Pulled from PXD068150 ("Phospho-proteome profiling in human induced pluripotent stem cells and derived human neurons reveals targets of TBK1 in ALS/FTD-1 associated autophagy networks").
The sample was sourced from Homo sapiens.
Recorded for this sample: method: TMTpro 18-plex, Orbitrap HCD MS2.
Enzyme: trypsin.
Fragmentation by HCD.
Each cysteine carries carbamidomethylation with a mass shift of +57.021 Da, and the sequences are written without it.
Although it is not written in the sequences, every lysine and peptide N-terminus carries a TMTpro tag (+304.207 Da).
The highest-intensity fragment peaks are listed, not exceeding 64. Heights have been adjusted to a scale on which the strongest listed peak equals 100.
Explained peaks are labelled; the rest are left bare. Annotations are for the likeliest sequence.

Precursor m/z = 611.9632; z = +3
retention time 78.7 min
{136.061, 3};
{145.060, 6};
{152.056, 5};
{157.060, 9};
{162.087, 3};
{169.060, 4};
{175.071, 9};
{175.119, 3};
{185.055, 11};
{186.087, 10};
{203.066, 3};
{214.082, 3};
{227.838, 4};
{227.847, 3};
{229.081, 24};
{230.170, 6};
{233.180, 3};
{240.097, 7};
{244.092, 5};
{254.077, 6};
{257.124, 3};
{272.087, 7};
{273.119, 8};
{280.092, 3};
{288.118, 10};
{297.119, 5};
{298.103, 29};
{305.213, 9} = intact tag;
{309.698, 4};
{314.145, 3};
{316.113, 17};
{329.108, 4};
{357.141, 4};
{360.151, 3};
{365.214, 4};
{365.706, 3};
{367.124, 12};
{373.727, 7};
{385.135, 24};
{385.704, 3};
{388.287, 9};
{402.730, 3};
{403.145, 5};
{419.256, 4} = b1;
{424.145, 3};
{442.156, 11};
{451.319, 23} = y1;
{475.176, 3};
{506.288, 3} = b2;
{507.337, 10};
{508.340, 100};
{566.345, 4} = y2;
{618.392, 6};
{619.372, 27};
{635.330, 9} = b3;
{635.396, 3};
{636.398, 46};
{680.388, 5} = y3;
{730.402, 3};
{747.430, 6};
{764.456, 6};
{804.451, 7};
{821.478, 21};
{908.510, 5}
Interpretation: NSEM(ox)ENENDK (0.90)
Chemical formula: C61[13C]14H122N16[15N]4O30S | Calculated mass: 1832.8708 Da | Precursor error: -1.6 ppm | Intensity explained: 10% | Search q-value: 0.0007 | Taxon: Homo sapiens | Observed mass: 1832.868 Da